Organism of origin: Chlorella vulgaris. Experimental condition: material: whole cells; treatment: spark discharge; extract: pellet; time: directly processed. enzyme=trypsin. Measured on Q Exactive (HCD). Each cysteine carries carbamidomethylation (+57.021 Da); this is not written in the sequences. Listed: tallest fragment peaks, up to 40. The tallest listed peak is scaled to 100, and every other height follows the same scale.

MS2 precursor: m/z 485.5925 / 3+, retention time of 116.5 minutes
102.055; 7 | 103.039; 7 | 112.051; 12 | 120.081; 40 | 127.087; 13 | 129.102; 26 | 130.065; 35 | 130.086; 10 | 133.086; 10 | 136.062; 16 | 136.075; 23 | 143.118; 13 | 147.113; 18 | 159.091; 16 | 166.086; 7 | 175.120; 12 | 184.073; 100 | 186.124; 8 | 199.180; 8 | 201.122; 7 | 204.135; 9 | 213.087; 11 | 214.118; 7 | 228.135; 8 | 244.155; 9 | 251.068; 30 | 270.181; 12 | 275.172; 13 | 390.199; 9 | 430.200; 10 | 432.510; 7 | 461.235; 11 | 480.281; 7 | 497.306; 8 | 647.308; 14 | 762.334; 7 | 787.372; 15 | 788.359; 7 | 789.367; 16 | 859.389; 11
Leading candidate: VGLLNVPDWADAGK (confidence 99%)
Elemental formula: C66H103N17O20
Bond coverage: 10 of 13
Neutral mass: 1453.756 Da
Peaks accounted for:
129.102 a2
147.113 y1
159.091 Imm-W
647.308 y6
275.172 y3
270.181 b3
461.235 y5
859.389 y8
130.086 y1-NH3
430.200 y8^2+
390.199 y4
204.135 y2
186.124 y2-H2O
497.306 b5
762.334 y7
480.281 b5-NH3